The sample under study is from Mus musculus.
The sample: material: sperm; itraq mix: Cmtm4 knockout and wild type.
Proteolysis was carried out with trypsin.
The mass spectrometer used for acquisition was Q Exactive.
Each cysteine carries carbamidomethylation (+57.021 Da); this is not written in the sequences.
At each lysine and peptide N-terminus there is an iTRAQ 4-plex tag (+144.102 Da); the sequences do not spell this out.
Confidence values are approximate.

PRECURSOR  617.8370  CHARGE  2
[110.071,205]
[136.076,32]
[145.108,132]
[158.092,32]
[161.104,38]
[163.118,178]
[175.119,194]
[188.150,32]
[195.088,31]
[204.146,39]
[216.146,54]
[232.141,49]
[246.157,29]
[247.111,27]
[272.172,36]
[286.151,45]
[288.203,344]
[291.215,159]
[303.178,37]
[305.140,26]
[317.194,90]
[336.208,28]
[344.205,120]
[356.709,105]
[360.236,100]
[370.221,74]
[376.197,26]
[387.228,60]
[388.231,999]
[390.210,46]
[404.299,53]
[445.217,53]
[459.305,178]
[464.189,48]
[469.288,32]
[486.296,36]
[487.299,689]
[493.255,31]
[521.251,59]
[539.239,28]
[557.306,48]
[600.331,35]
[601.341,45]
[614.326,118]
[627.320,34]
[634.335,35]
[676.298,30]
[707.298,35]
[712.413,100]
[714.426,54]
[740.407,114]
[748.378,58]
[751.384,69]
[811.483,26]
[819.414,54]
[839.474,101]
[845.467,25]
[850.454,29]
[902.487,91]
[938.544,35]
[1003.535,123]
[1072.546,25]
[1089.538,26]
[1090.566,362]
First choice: STGMLNAIQR, 0.99
Mods: only the fixed ones | Monoisotopic mass: 1233.6621 Da | Share of listed intensity explained: 30% | Cleavages seen: 9 of 9 | Protein: Transmembrane protein 168 (Tmem168, Q91VX9) | Position in protein: 444-453 | Species: Mus musculus | Observed mass: 1233.659 Da | Residues whose order the peaks leave open: none
Annotated peaks:
ion	m/z
y1	175.119
y2	303.178
y4	487.299
y5	601.341
y6	714.426
y7	845.467
y8	902.487
y9	1003.535
b1	232.141
b3	390.210
b4	521.251
b5	634.335
b6	748.378
b7	819.414
y1-NH3	158.092
y2-NH3	286.151
y4-H2O	469.288
a1	204.146
a4	493.255
tag ion	145.108